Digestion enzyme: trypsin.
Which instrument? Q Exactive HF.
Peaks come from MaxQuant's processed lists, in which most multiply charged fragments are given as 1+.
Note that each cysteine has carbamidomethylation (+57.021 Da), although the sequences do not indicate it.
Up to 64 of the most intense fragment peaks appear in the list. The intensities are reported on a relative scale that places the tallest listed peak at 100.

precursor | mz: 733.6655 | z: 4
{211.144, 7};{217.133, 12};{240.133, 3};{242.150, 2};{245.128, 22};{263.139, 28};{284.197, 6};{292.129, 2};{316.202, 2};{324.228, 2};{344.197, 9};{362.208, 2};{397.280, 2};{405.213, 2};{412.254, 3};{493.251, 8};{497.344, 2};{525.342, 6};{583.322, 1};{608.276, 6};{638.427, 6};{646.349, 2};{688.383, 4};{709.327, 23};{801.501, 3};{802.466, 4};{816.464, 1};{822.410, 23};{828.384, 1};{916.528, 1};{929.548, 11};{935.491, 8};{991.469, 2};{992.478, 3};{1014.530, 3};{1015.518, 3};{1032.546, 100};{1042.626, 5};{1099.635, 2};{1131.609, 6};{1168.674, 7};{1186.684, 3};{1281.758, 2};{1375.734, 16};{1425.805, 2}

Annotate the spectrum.
211.144 -> IP internal, 217.133 -> PF-CO internal, 242.150 -> QI internal, 245.128 -> PF internal, 284.197 -> b_3, 292.129 -> YQ internal, 324.228 -> PLL internal, 344.197 -> PFV internal, 397.280 -> b_4, 405.213 -> LYQ internal, 493.251 -> y_4, 497.344 -> a_6, 525.342 -> b_6, 608.276 -> y_5, 638.427 -> b_7, 688.383 -> y_12^2+, 709.327 -> y_6, 822.410 -> y_7, 929.548 -> b_9, 935.491 -> y_8, 1014.530 -> y_9-H2O, 1015.518 -> y_9-NH3, 1032.546 -> y_9, 1042.626 -> b_10, 1099.635 -> b_11, 1131.609 -> y_10, 1168.674 -> b_12-H2O, 1186.684 -> b_12, 1281.758 -> b_13-H2O, 1375.734 -> y_12, 1425.805 -> b_15-H2O

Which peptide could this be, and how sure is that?
LGLLGALYQIGSIGSIPFVPLLTDNFGR, probability 0.99

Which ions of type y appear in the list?
y4, y5, y6, y7, y8, y9, y10 and y12.